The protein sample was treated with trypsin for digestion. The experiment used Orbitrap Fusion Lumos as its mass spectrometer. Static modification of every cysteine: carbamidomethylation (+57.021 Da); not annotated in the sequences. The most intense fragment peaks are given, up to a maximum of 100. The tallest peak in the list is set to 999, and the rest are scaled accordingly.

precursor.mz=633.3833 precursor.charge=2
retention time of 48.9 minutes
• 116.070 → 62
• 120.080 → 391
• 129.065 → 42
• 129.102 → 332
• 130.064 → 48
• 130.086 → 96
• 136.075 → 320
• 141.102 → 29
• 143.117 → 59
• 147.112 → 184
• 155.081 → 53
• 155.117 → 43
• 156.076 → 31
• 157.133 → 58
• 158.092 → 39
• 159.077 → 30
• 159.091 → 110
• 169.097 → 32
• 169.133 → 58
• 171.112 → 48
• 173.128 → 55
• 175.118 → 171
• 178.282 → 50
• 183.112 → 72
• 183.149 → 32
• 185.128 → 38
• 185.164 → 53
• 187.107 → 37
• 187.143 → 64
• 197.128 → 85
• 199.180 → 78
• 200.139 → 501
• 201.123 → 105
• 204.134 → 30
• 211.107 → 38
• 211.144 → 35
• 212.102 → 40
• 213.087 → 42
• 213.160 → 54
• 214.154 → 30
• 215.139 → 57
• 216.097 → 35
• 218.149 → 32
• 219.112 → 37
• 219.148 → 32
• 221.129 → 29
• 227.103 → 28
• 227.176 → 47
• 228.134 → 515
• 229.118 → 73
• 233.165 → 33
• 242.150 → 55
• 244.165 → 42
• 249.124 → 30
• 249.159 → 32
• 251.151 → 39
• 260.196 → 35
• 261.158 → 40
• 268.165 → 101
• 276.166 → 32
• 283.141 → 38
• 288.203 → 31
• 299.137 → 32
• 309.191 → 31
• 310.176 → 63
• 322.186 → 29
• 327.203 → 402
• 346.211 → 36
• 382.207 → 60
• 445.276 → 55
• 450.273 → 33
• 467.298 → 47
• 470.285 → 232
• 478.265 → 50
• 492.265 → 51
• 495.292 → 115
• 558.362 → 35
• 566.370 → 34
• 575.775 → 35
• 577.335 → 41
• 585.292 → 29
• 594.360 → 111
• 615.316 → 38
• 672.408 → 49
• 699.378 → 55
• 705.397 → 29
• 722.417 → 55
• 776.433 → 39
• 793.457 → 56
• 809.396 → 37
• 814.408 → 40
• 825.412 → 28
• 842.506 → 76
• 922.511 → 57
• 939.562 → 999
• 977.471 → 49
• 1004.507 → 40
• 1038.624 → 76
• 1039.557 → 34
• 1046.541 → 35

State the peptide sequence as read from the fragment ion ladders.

Precursor (2+) at m/z 633.3833: neutral mass 1264.752 Da.

y-ion series, C-terminus onward, starting at 19.018 (water plus a proton):
y1 147.112: +128.094 = K
y2 218.149: +71.037 = A
y3 346.211: +128.062 = Q
y4 445.276: +99.065 = V
y5 558.362: +113.086 = L/I
y6 672.408: +114.046 = N
y8 842.506: +170.098 = maybe A + V, or G + L/I; order not shown
y9 939.562: +97.056 = P
y10 1038.624: +99.062 = V
The last y ion falls 227.14 short of MH+, which corresponds to maybe A + R, or L/I + N, or Q + V; order not shown

b series, N-terminal residue first, counted from a proton (1.007):
b2 228.134: +227.127 = maybe A + R, or L/I + N, or Q + V; order not shown
b3 327.203: +99.069 = V
b ion 594.360: +267.157 = a stretch of undetermined residues

These singly charged ions give only part of the sequence: [gap 227.127]VP[gap 170.098]NLVQAK. L is written for L/I.

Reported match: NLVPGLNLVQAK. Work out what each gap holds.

- NL: calculated 227.127, observed 227.127
- GL: calculated 170.106, observed 170.098
Peptide mass: 1264.750 Da (calculated).

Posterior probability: 99%
Marked peaks: 939.56 [y9] | 228.13 [b2] | 200.14 [a2] | 327.20 [b3] | 129.10 [y1-H2O] | 470.29 [y9²⁺] | 147.11 [y1] | 495.29 [PGLNL internal] | 594.36 [b6] | 201.12 [y2-NH3] | 268.17 [PGL internal] | 130.09 [y1-NH3] | 197.13 [VP internal] | 842.51 [y8] | 1038.62 [y10] | 310.18 [b3-NH3] | 382.21 [PGLN internal] | 143.12 [GL-CO internal] | 169.13 [VP-CO internal] | 445.28 [y4] | 213.16 [LV internal] | 185.16 [LV-CO internal] | 155.08 [PG internal] | 672.41 [y6] | 171.11 [GL internal] | 577.34 [b6-NH3] | 211.11 [b2-NH3] | 346.21 [y3] | 558.36 [y5] | 218.15 [y2] | 309.19 [b3-H2O]